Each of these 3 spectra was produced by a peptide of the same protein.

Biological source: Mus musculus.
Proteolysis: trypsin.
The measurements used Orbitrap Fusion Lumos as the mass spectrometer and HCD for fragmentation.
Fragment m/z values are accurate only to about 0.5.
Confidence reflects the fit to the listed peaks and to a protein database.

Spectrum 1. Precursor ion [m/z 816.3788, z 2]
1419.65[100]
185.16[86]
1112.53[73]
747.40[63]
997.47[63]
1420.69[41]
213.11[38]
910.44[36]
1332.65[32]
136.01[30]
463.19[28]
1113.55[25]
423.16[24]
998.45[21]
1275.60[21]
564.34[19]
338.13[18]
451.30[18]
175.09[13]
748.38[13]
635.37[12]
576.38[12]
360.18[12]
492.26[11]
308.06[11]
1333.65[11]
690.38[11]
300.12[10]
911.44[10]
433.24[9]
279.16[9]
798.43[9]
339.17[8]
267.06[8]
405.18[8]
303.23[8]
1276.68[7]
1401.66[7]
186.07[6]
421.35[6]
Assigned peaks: y1 (175.09), y2 (303.23), y3 (360.18), y4 (463.19), y5 (576.38), y6 (690.38), y7 (747.40), y8 (910.44), y9 (997.47), y10 (1112.53), y11 (1275.60), y12 (1332.65), y13 (1419.65), b2 (213.11), b3 (300.12), b6 (635.37), y13-H2O (1401.66), a2 (185.16), a5 (492.26), Y immonium (136.01), y7 13C (748.38), y8 13C (911.44), y9 13C (998.45), y10 13C (1113.55), y11 13C (1276.68), y12 13C (1333.65), y13 13C (1420.69)
Likeliest peptide: LVSGYDSYGNICGQR (firm, 99%)

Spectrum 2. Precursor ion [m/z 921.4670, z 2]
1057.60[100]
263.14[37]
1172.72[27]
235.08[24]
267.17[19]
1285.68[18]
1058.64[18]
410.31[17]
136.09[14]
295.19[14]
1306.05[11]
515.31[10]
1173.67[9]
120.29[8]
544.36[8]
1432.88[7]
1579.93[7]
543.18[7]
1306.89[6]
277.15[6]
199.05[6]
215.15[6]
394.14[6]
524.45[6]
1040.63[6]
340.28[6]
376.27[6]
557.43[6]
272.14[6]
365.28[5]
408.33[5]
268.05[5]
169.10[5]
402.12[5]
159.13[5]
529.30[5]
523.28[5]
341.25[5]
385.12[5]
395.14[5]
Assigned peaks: y3 (402.12), y4 (515.31), y9 (1057.60), y10 (1172.72), y11 (1285.68), y12 (1432.88), y13 (1579.93), b2 (263.14), b3 (410.31), b4 (557.43), y2-NH3 (272.14), y9-NH3 (1040.63), a2 (235.08), F immonium (120.29), y9 13C (1058.64), y10 13C (1173.67)
Likeliest peptide: YVFFLDPCNLDLINR (firm, 99%)

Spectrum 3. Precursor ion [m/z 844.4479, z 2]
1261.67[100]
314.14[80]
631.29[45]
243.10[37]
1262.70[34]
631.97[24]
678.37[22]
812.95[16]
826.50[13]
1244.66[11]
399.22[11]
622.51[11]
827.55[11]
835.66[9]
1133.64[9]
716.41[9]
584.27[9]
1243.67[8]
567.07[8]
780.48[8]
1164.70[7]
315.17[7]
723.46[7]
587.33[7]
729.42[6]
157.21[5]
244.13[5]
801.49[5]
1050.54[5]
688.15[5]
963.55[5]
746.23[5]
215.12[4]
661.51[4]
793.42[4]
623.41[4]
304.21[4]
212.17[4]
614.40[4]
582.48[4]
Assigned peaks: y5 (678.37), y6 (793.42), y8 (963.55), y9 (1050.54), y10 (1164.70), y11 (1261.67), y11 2+ (631.29), y12 2+ (688.15), y13 2+ (723.46), b2 (243.10), b3 (314.14), y11-H2O (1243.67), y11-NH3 (1244.66), y11-H2O 2+ (622.51), a2 (215.12), a4 (399.22), prec-H2O 2+ (835.66), y11 13C (1262.70)
Likeliest peptide: LEAIPNSGLDHTHRK (firm, 99%)

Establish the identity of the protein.
Choline transporter-like protein 1 (Slc44a1, Q6X893).

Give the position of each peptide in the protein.
LVSGYDSYGNICGQR (57-71), LEAIPNSGLDHTHRK (75-89), YVFFLDPCNLDLINR (90-104).

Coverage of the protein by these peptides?
Coverage by residue: 45 of 653 (7%).